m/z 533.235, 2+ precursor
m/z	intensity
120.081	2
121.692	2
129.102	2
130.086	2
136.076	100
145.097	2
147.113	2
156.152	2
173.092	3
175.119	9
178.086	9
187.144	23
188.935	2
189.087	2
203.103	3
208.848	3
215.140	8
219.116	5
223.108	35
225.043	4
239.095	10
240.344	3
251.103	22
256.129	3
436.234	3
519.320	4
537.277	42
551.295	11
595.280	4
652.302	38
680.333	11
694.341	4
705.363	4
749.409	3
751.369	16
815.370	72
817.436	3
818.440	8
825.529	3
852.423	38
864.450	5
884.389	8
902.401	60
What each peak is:
175.12 y1 +R
436.23 y3 +FN
537.28 y4 +T
652.30 y5 +D
815.37 y6 +Y
902.40 y7 +S
251.10 b2 +YS
884.39 y7-H2O
223.11 a2
120.08 imm(F)
136.08 imm(Y)
Call: YSYDTFNR [99%]
Mods: none; Molecular formula: C48H64N12O16; Monoisotopic mass: 1064.4563 Da; Intensity explained: 66%; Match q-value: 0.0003; Species: Trichoplusia ni; Neutral mass: 1064.455 Da; Residues whose order the peaks leave open: F6-N7

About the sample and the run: Organisms in this study: Spodoptera frugiperda and Trichoplusia ni. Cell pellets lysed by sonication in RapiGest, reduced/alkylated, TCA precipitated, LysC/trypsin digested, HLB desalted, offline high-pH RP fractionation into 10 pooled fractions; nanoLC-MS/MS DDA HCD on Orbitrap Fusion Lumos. Recorded for this sample: strain: High Five; material: cells; extract: tryptic peptides, high pH reversed-phase prefractionated; method: MaxQuant Andromeda peak list, HCD FTMS. Proteolysis: trypsin. Note that fragments of known charge are reported as if singly charged.